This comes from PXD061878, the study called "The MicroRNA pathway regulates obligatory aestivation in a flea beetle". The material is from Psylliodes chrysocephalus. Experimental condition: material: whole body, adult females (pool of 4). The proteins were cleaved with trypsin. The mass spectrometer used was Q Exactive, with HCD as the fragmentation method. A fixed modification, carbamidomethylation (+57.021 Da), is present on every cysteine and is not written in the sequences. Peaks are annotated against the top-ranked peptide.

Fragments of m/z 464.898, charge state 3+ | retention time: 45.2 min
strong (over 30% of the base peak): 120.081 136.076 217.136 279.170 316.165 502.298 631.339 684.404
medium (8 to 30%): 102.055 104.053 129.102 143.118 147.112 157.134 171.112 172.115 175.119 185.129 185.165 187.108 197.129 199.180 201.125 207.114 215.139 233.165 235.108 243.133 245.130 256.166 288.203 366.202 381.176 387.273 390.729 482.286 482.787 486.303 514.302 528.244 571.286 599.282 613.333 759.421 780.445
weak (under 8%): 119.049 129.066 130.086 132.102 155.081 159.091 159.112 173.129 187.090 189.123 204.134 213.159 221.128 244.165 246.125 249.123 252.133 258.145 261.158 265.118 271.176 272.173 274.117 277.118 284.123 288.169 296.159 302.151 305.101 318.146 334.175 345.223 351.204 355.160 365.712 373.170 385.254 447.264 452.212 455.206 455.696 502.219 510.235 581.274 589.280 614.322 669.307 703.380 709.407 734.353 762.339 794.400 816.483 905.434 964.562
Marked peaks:
* 175.119 = y1
* 288.203 = y2
* 387.273 = y3
* 502.298 = y4
* 631.339 = y5
* 794.400 = y6
* 245.130 = b2
* 528.244 = b5
* 599.282 = b6
* 762.339 = b7
* 271.176 = y2-NH3
* 613.333 = y5-H2O
* 510.235 = b5-H2O
* 581.274 = b6-H2O
* 217.136 = a2
* 571.286 = a6
* 734.353 = a7
* 252.133 = int. PPG
* 284.123 = int. PGE
* 355.160 = int. PGEA
* 381.176 = int. PPGE
* 452.212 = int. PPGEA
* 102.055 = immonium E
* 120.081 = immonium F
* 136.076 = immonium Y
Match: FPPGEAYEDVIR
Est. probability: 0.99
Bonds covered: 8 of 11; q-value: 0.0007; Measured neutral mass: 1391.672 Da; Residues whose order the peaks leave open: F1-P2, P3-E5